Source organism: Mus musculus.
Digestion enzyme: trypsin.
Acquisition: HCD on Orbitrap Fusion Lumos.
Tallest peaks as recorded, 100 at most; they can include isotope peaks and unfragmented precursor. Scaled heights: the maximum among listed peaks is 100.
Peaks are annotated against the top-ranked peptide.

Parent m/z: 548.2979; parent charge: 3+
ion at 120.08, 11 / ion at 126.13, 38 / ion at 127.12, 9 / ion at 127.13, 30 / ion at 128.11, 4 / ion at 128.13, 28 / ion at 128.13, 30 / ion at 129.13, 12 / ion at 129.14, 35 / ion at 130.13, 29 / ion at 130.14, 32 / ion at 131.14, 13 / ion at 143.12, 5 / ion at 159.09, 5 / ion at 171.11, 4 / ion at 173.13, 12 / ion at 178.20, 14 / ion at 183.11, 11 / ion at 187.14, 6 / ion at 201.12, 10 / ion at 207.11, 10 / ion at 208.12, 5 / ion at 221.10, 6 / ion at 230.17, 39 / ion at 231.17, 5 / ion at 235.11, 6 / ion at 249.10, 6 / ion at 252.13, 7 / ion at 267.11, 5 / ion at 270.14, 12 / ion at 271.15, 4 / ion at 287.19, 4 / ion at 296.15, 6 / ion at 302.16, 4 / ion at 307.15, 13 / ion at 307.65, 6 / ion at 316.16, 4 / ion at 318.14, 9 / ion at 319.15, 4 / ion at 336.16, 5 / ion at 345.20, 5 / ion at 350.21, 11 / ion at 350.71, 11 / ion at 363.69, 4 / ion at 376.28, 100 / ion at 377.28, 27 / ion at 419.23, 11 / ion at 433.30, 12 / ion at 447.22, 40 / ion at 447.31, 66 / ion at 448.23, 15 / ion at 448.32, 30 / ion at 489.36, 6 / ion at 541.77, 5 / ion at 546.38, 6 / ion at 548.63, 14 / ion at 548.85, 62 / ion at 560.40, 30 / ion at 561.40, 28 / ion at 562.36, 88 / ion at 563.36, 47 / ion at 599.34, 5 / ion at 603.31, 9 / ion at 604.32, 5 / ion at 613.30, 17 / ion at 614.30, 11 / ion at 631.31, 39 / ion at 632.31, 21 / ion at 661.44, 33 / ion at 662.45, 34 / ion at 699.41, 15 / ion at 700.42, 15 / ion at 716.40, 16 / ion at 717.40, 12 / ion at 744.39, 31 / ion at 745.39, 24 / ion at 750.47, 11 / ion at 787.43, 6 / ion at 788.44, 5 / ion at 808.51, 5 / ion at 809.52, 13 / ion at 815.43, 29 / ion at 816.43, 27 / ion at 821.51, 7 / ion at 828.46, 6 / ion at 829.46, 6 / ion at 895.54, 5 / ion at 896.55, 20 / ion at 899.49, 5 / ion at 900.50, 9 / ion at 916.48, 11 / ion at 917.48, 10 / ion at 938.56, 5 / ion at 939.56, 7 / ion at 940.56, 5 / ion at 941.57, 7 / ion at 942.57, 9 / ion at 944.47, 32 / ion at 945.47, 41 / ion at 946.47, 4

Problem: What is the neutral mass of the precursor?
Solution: Result 1641.872 Da; calc: (m/z − 1.00728) × 3.

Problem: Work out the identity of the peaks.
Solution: 376.28: y1 +K(tmt), 562.36: y2 +W, 699.41: y3 +H, 350.21: y3++, 828.46: y4 +E, 899.49: y5 +A, 287.19: b1 +(tmt)-G, 447.22: b2 +C(cam), 631.31: b4 +PS, 744.39: b5 +L, 815.43: b6 +A, 944.47: b7 +E, 613.30: b4-H2O, 419.23: a2, 603.31: a4, 716.40: a5, 787.43: a6, 916.48: a7, 159.09: imm(W), 230.17: intact tag, 126.13: tag reporter, 127.12: tag reporter, 127.13: tag reporter, 128.13: tag reporter, 128.13: tag reporter, 129.13: tag reporter, 129.14: tag reporter, 130.13: tag reporter, 130.14: tag reporter, 131.14: tag reporter, 231.17: intact tag M+1, 377.28: y1 M+1, 448.23: b2 M+1, 563.36: y2 M+1, 604.32: a4 M+1, 614.30: b4-H2O M+1, 632.31: b4 M+1, 717.40: a5 M+1, 745.39: b5 M+1, 788.44: a6 M+1, 816.43: b6 M+1, 829.46: y4 M+1, 917.48: a7 M+1

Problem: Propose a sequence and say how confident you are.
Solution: (tmt)-GC(cam)PSLAEHWK(tmt)
Certainty: very high, 99%
Other possibilities: none

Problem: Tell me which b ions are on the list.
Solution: b1, b2, b4, b5, b6 and b7.

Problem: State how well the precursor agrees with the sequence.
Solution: Theoretical m/z 548.2974; mass error +1.0 ppm.

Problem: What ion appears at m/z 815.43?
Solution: m/z 815.43 corresponds to b6, i.e. the first 6 residues (GCPSLA), charge 1+.

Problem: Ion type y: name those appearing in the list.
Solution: y1, y2, y3, y4 and y5.